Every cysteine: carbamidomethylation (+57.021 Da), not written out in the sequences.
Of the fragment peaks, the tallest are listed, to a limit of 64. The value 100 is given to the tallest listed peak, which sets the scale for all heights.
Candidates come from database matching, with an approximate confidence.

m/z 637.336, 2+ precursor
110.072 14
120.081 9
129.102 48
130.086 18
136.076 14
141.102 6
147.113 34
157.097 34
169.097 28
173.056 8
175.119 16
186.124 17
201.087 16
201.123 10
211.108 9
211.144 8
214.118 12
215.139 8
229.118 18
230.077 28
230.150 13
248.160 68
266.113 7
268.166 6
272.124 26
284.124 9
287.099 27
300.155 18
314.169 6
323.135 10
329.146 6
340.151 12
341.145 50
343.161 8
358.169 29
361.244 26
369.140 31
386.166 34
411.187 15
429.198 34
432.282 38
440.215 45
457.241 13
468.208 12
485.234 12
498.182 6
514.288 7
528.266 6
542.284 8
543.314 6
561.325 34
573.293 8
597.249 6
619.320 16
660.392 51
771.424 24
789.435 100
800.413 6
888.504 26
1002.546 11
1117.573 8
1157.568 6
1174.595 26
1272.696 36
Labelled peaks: 147.113 y1 +K; 248.160 y2 +T; 361.244 y3 +I; 432.282 y4 +A; 561.325 y5 +E; 660.392 y6 +V; 789.435 y7 +E; 888.504 y8 +V; 1002.546 y9 +N; 1117.573 y10 +D; 1174.595 y11 +G; 157.097 b2 +VG; 272.124 b3 +D; 386.166 b4 +N; 485.234 b5 +V; 130.086 y1-17; 230.150 y2-18; 543.314 y5-18; 771.424 y7-18; 1157.568 y11-17; 369.140 b4-17; 468.208 b5-17; 597.249 b6-17; 129.102 a2; 358.169 a4; 457.241 a5; 173.056 internal GD; 186.124 internal NV-28; 201.087 internal EA; 201.123 internal VE-28; 211.108 internal VE-18; 214.118 internal NV; 215.139 internal IT; 229.118 internal VE; 230.077 internal DN; 287.099 internal GDN; 300.155 internal VEA; 314.169 internal EAI; 329.146 internal DNV; 343.161 internal NVE; 429.198 internal EVEA
Peptide matches:
#1 VGDNVEVEAITK (0.99)
Molecular formula: C54H92N14O21 | Calculated mass: 1272.6561 Da | Intensity explained: 74% | Protein's organism: Spodoptera frugiperda | Observed mass: 1272.657 Da

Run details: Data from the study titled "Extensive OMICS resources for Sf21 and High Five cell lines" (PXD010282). The study's record names Spodoptera frugiperda and Trichoplusia ni. Peptides were generated by digestion with trypsin. Note that fragments of known charge are reported as if singly charged.